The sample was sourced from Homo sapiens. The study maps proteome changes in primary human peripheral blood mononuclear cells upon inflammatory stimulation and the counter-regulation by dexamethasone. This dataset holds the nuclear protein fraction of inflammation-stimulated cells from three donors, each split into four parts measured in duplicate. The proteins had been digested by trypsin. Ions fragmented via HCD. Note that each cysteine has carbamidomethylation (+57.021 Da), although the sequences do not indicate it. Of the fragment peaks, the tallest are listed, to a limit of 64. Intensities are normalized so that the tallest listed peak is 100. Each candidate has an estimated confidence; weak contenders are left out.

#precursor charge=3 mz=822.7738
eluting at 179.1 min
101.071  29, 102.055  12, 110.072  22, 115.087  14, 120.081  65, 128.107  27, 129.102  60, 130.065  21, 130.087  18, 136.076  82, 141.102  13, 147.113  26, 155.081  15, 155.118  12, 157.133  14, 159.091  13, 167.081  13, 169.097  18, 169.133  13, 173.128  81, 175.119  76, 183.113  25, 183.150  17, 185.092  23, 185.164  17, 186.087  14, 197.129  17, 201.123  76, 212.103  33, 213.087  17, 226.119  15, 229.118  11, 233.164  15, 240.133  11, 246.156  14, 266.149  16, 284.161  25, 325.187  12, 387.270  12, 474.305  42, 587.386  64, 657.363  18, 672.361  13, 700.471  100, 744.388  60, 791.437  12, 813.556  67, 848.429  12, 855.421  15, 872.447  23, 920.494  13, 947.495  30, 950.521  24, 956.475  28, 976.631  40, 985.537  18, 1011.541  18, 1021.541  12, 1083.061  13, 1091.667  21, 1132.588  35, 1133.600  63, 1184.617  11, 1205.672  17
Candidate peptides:
1. VTTVDRFQGQQ[+0.9840]NDYILLSLVR 75%
2. VTTVDRFQGQQN[+0.9840]DYILLSLVR 15%
3. VTTVDRFQGQ[+0.9840]QNDYILLSLVR 10%
From protein: RNA helicase aquarius (AQR, O60306); Location: 1257-1277; Taxon: Homo sapiens; Neutral mass: 2465.300 Da
Fragment annotation (top candidate):
mz,ion
101.071,immonium Q
120.081,immonium F
136.076,immonium Y
173.128,a2
175.119,y1
183.113,b2-H2O
186.087,internal-QG
201.123,b2
284.161,b3-H2O
387.270,y3
474.305,y4
587.386,y5
672.361,b6
700.471,y6
813.556,y7
947.495,b8
976.631,y8
1083.061,y18++
1091.667,y9
1132.588,b10
1133.600,y19++
1205.672,y10